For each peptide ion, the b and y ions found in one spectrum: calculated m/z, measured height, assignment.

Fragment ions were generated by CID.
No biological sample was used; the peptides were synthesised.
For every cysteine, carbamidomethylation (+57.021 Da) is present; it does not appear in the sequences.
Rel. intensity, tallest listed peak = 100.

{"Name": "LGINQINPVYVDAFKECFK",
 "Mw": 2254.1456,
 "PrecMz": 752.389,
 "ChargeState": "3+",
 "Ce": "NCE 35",
 "productMz": [284.1969, 294.1812, 356.1783, 398.2398, 429.7126, 454.2119, 465.2311, 522.7446, 526.2984, 572.2788, 583.2545, 639.3824, 653.8105, 703.3447, 711.3494, 808.8925, 850.4781, 858.4178, 865.4346, 901.4778, 929.4550, 929.4638, 949.5466, 981.4931, 986.4853, 1043.0273, 1044.4819, 1071.5381, 1112.6099, 1143.5503, 1211.6783, 1306.6136, 1326.7052, 1397.7423, 1405.6820, 1502.7349, 1544.8108, 1616.7777],
 "height": [2, 1, 2, 4, 1, 2, 1, 2, 7, 2, 4, 9, 7, 4, 3, 94, 1, 4, 100, 1, 32, 32, 2, 1, 69, 5, 5, 7, 1, 2, 1, 3, 1, 1, 1, 1, 1, 1],
 "assignment": ["b3", "y2", "y5++", "b4", "y6++", "y3", "y7++", "y8++", "b5", "y9++", "y4", "b6", "y10++", "y11++", "y5", "y13++", "b8", "y6", "y14++", "b16++", "y7", "y15++", "b9", "b17++", "y16++", "y17++", "y8", "y18++", "b10", "y9", "b11", "y10", "b12", "b13", "y11", "y12", "b14", "y13"]}

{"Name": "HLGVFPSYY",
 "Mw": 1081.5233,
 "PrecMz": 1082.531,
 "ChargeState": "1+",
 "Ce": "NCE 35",
 "productMz": [308.1717, 345.1445, 407.2401, 432.1765, 529.2293, 554.3085, 651.3613, 676.2977, 738.3933, 775.3661, 832.3876, 901.4567, 945.4716],
 "height": [1, 6, 16, 2, 49, 100, 15, 45, 13, 1, 7, 90, 12],
 "assignment": ["b3", "y2", "b4", "y3", "y4", "b5", "b6", "y5", "b7", "y6", "y7", "b8", "y8"]}

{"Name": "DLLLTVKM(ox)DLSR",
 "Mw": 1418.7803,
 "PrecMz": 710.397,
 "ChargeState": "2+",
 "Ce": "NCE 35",
 "productMz": [229.1183, 262.1510, 342.2024, 375.2350, 383.1998, 392.2524, 455.2864, 483.2579, 490.2620, 523.2836, 539.7999, 556.3341, 579.8256, 596.3419, 623.3416, 637.2974, 652.8840, 655.4025, 765.3923, 783.4974, 864.4608, 930.5328, 965.5084, 1045.5598, 1078.5925, 1158.6439, 1191.6765, 1245.6759, 1304.7606],
 "height": [34, 4, 65, 47, 3, 1, 28, 23, 15, 3, 70, 20, 54, 100, 5, 68, 74, 9, 71, 15, 69, 4, 100, 37, 37, 18, 7, 18, 1],
 "assignment": ["b2", "y2", "b3", "y3", "y6++", "b7++", "b4", "y8++", "y4", "b9++", "y9++", "b5", "b10++", "y10++", "b11++", "y5", "y11++", "b6", "y6", "b7", "y7", "b8", "y8", "b9", "y9", "b10", "y10", "b11", "y11"]}

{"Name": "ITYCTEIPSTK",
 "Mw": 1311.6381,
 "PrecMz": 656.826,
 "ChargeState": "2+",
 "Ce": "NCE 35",
 "productMz": [215.1390, 248.1605, 273.1683, 335.1925, 378.2024, 388.2134, 432.2453, 468.2288, 538.2330, 545.3293, 549.7604, 600.2843, 639.2807, 674.3719, 768.3232, 775.4196, 881.4073, 935.4503, 978.4601, 1065.4921, 1098.5135, 1166.5398, 1199.5613],
 "height": [5, 2, 1, 2, 1, 1, 100, 1, 9, 11, 73, 5, 10, 8, 11, 29, 38, 27, 2, 1, 30, 2, 6],
 "assignment": ["b2", "y2", "y5++", "y3", "b3", "y7++", "y4", "y8++", "b4", "y5", "y9++", "y10++", "b5", "y6", "b6", "y7", "b7", "y8", "b8", "b9", "y9", "b10", "y10"]}

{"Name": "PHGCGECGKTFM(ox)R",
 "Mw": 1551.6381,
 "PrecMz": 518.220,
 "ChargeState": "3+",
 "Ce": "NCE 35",
 "productMz": [161.5808, 175.1190, 235.1150, 235.1190, 255.0999, 285.6389, 292.1404, 319.6212, 322.1544, 349.6863, 378.1971, 399.6365, 428.1472, 452.1711, 458.2124, 469.2228, 492.1947, 509.1925, 542.7186, 551.2444, 570.2704, 616.2528, 631.2598, 638.2351, 659.7705, 689.7705, 698.3654, 728.2999, 755.3868, 798.2657, 855.2872, 915.4175, 983.3822, 1044.4601, 1084.4299, 1101.4816],
 "height": [1, 1, 17, 17, 1, 1, 1, 1, 1, 1, 1, 1, 1, 1, 14, 6, 6, 8, 1, 4, 8, 1, 6, 5, 100, 2, 1, 9, 1, 1, 1, 1, 1, 1, 1, 1],
 "assignment": ["y2++", "y1", "y3++", "b2", "b5++", "y4++", "b3", "b6++", "y2", "y5++", "y6++", "b7++", "b8++", "b4", "y7++", "y3", "b9++", "b5", "b10++", "y9++", "y4", "b11++", "y10++", "b6", "y11++", "b12++", "y5", "y12++", "y6", "b7", "b8", "y7", "b9", "y8", "b10", "y9"]}

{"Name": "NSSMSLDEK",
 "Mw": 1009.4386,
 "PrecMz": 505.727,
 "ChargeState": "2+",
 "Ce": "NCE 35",
 "productMz": [147.1128, 202.0822, 276.1554, 289.1143, 296.1529, 361.6731, 391.1823, 405.1891, 420.1548, 448.7051, 591.2985, 620.2708, 722.3389, 735.2978, 809.3710, 864.3404, 896.4030],
 "height": [2, 37, 16, 6, 1, 2, 26, 3, 9, 61, 46, 4, 49, 12, 100, 10, 13],
 "assignment": ["y1", "b2", "y2", "b3", "y5++", "y6++", "y3", "y7++", "b4", "y8++", "y5", "b6", "y6", "b7", "y7", "b8", "y8"]}